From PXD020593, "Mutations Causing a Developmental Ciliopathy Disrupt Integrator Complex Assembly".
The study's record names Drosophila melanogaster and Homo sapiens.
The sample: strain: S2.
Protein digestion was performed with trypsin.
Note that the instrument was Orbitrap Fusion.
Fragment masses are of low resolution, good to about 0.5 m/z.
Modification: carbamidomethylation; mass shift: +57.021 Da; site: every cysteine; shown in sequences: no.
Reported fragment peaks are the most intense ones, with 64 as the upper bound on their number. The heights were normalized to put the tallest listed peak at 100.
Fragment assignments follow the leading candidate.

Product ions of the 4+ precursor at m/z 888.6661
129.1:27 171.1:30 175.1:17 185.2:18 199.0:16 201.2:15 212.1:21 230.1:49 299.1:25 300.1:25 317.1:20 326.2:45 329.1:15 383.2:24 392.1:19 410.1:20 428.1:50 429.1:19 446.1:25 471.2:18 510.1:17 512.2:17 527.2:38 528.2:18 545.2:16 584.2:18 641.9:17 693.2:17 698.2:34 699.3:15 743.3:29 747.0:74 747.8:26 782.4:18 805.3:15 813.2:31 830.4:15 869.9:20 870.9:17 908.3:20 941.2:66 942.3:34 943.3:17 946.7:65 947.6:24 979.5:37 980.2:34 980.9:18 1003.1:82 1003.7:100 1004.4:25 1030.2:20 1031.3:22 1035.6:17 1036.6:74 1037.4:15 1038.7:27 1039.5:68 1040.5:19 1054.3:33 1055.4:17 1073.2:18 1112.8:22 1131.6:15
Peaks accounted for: 175.1 [y1] | 199.0 [b2-H2O] | 383.2 [y3] | 428.1 [b4-H2O] | 446.1 [b4] | 471.2 [y7^2] | 512.2 [y4] | 527.2 [b5-H2O] | 528.2 [b5-H2O iso1] | 545.2 [b5] | 584.2 [y9^2] | 641.9 [y10^2] | 693.2 [y18^3] | 698.2 [y5] | 699.3 [y5 iso1] | 747.0 [y12^2] | 782.4 [y13^2] | 813.2 [y6] | 830.4 [b8] | 869.9 [y23^3] | 908.3 [y24^3] | 941.2 [y7] | 942.3 [y7 iso1] | 946.7 [y25^3] | 979.5 [y26^3] | 1003.1 [y27^3] | 1054.3 [y8] | 1055.4 [y8 iso1] | 1112.8 [y30^3] | 1131.6 [y20^2]
First choice: ESTQVAVDDSEEGKPAESEAPLDLLQDWEHAR - very high, 99%
Calculated mass: 3550.6336 Da
Mass error: +0.5 ppm
Bond coverage: 20 of 31
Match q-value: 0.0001
Organism: Drosophila melanogaster
Residues whose order the peaks leave open: E1-S2, T3-Q4, S10-E12, G13-K14, P15-E19, P21-L22, H30-A31